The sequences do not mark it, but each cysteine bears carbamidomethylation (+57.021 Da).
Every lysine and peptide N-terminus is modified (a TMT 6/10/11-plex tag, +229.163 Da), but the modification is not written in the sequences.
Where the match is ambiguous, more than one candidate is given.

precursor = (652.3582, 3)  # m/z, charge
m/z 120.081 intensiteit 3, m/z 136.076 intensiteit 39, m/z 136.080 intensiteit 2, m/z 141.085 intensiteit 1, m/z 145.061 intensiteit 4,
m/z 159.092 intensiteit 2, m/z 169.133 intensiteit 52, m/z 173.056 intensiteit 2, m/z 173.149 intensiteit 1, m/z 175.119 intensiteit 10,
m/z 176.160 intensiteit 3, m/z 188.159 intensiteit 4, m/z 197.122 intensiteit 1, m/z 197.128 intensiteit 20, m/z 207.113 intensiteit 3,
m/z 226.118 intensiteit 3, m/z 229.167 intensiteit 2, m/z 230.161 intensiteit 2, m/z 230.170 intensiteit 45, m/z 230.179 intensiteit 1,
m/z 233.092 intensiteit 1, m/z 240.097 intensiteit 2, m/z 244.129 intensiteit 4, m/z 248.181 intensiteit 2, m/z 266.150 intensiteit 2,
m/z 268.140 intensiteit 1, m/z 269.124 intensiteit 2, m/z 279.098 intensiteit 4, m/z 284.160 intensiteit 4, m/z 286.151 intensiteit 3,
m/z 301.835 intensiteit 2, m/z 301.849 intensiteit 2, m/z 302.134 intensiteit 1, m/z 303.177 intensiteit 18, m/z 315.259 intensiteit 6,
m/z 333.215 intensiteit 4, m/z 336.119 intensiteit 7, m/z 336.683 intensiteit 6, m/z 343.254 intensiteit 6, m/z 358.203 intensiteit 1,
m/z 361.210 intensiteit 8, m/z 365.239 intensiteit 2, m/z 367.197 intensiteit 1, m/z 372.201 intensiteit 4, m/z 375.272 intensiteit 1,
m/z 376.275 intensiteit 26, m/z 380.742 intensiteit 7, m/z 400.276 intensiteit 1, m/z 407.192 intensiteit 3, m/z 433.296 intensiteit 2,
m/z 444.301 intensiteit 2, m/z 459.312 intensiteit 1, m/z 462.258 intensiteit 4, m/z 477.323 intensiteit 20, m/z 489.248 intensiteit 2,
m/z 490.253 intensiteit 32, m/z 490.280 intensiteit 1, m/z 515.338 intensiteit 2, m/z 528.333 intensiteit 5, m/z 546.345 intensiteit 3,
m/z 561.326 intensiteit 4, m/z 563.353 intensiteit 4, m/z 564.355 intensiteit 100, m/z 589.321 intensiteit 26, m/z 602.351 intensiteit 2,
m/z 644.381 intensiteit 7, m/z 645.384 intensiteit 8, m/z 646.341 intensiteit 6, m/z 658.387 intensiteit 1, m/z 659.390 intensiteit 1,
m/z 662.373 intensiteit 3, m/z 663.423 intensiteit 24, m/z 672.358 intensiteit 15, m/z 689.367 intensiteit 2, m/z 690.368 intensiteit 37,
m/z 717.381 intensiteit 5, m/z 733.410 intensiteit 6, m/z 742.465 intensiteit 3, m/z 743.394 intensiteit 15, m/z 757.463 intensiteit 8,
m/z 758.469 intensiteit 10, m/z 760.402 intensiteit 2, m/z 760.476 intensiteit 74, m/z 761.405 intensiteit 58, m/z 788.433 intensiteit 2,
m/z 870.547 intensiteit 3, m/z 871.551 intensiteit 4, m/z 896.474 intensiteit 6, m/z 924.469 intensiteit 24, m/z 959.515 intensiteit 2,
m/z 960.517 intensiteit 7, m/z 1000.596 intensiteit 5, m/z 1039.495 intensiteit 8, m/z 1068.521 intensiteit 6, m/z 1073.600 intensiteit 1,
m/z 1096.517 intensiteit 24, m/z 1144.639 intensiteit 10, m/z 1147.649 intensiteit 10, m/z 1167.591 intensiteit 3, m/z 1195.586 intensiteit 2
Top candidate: MEVTAYN(+0.98)GVPVSTK [confident]
Calculated monoisotopic mass: 1954.0487 Da
Precursor mass error: +2.1 ppm
Backbone bonds with an ion: 13 of 13
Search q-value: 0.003
Source protein: Hemocyanin type 1 (A0A7R6RYX0)
Stretches of unproven order: none
Explained peaks:
- imm. Y, 136.076
- internal N(+0.98)G-CO, 145.061
- internal VP-CO, 169.133
- internal N(+0.98)G, 173.056
- internal VP, 197.128
- y(2)-H2O++, 230.161
- intact tag, 230.170
- internal PVS-H2O, 266.150
- internal YN(+0.98), 279.098
- internal PVS, 284.160
- a(1), 333.215
- internal YN(+0.98)G, 336.119
- b(1), 361.210
- y(1), 376.275
- y(5)++, 380.742
- y(2)-H2O, 459.312
- a(2), 462.258
- y(2), 477.323
- b(2), 490.253
- y(3)-H2O, 546.345
- a(3), 561.326
- y(3), 564.355
- b(3), 589.321
- a(4), 662.373
- y(4), 663.423
- b(4)-H2O, 672.358
- b(4), 690.368
- y(12)++, 733.410
- y(5)-H2O, 742.465
- b(5)-H2O, 743.394
- y(5), 760.476
- b(5), 761.405
- a(6), 896.474
- b(6), 924.469
- b(7), 1039.495
- a(8), 1068.521
- b(8), 1096.517
- a(9), 1167.591
- b(9), 1195.586

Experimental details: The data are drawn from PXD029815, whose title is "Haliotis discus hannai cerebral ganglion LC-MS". The sample was sourced from Haliotis discus hannai. Digestion: trypsin. Fragmentation by HCD; spectra measured on LTQ FT.